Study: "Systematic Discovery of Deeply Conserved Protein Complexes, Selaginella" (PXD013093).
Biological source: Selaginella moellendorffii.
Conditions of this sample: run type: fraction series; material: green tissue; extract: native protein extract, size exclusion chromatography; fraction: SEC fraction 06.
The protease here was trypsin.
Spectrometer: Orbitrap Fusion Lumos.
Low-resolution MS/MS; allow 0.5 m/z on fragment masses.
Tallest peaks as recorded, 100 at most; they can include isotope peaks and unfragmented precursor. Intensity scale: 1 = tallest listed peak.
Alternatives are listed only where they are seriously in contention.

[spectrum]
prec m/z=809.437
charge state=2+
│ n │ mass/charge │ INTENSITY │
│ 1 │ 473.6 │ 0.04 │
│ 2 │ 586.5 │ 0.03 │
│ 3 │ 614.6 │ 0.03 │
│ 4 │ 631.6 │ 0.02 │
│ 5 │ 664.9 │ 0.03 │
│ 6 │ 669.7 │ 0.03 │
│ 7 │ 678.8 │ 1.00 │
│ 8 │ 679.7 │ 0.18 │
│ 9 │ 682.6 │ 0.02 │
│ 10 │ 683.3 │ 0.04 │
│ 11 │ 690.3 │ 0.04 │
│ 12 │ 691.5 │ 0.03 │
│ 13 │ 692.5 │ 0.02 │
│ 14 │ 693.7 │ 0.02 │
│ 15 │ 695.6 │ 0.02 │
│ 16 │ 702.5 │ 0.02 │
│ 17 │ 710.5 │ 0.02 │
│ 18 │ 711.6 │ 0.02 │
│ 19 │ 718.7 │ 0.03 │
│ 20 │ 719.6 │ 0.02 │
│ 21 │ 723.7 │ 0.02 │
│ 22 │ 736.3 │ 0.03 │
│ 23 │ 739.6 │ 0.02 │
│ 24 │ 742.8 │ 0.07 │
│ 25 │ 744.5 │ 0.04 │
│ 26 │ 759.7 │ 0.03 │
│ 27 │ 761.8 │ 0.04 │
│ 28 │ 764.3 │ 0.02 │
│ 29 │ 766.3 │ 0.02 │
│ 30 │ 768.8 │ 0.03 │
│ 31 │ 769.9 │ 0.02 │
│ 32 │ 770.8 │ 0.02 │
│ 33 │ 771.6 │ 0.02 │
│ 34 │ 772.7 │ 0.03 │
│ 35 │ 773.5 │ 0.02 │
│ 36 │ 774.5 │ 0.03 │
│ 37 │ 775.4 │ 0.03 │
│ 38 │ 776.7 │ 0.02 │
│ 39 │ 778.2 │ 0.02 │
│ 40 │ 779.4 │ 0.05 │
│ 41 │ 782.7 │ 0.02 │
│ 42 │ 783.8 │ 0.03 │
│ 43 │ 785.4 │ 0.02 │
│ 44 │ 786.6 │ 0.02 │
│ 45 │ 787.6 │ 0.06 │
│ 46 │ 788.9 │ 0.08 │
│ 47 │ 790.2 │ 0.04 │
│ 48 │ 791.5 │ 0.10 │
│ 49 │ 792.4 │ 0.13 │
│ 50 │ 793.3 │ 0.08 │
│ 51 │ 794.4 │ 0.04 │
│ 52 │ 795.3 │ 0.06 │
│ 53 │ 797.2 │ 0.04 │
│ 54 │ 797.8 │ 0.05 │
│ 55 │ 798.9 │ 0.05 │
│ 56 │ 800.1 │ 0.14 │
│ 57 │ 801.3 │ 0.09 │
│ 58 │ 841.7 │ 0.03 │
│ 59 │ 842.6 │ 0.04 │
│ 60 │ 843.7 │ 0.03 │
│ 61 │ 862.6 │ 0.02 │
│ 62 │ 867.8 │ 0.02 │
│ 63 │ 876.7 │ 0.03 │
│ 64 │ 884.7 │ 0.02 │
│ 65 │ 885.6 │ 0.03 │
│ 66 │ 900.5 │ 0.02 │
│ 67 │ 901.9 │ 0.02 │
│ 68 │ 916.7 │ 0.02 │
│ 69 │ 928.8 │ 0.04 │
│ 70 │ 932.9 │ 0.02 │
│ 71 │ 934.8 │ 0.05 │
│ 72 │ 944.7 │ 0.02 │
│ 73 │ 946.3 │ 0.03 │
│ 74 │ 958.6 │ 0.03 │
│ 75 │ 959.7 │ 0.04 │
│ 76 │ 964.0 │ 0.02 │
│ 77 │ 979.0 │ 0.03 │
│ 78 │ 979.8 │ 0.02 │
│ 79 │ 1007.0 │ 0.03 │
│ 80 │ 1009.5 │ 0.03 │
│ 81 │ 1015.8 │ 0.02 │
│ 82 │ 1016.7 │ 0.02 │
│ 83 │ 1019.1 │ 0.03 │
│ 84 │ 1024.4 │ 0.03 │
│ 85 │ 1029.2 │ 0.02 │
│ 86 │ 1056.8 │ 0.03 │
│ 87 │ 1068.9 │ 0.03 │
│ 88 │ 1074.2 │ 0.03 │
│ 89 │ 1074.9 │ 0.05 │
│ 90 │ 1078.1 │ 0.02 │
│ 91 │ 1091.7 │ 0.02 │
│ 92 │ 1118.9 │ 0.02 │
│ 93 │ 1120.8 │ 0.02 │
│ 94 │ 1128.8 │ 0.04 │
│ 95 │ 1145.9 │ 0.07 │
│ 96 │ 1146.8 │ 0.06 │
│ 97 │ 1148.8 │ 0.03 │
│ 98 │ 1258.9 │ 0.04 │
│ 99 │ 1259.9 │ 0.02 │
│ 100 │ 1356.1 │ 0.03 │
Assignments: 586.5 y(6) | 678.8 y(12)^2+ | 800.1 precursor-18^2+
Interpretation: FDPLW[+31.9898]NNIILGGVK [65%]; or other [35%]
Measured neutral mass: 1616.859 Da